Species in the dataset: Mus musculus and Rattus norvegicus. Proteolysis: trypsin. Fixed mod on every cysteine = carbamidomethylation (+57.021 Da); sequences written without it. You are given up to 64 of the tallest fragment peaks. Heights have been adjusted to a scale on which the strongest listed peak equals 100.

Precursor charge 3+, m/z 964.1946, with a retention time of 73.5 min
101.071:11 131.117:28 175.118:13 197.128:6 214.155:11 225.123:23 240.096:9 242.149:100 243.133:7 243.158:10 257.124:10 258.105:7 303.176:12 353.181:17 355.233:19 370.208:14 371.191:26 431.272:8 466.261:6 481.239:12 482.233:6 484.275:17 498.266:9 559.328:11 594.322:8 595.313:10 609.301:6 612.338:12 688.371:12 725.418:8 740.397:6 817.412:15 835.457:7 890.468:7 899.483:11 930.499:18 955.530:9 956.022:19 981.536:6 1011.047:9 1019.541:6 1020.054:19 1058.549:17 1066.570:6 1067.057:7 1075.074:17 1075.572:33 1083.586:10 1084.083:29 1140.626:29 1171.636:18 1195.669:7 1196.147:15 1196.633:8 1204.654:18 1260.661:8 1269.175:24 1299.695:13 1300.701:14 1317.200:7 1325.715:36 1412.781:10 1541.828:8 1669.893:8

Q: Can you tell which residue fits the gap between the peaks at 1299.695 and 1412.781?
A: The gap is 113.086, which matches leucine or isoleucine (L/I), residue mass 113.084.

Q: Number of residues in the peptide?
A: Length: 23 residues.

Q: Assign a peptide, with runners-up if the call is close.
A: LQLEQIQQLQQQLQLQLEEQKQR (prob. 99%)

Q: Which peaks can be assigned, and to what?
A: imm. Q = 101.071; y1 = 175.118; a2 = 214.155; b2-17 = 225.123; internal-EQ-18 = 240.096; b2 = 242.149; internal-LE = 243.133; internal-QQ = 257.124; internal-EQ = 258.105; y2 = 303.176; internal-QLE-18 = 353.181; b3 = 355.233; internal-QIQ = 370.208; internal-QLE = 371.191; y3 = 431.272; b4-18 = 466.261; b4 = 484.275; internal-QIQQ = 498.266; y4 = 559.328; b5-18 = 594.322; b5-17 = 595.313; b5 = 612.338; y5 = 688.371; b6 = 725.418; y6 = 817.412; b7-18 = 835.457; y14-17^2 = 890.468; y7 = 930.499; y15^2 = 955.530; y15^2 iso1 = 956.022; b8 = 981.536; y16-17^2 = 1011.047; y16^2 = 1019.541; y8 = 1058.549; y17-17^2 = 1075.074; y17-17^2 iso1 = 1075.572; y17^2 = 1083.586; y9 = 1171.636; b10-18 = 1204.654; y10 = 1299.695; y10 iso1 = 1300.701; y11 = 1412.781

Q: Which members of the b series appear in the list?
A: b2, b3, b4, b5, b6 and b8.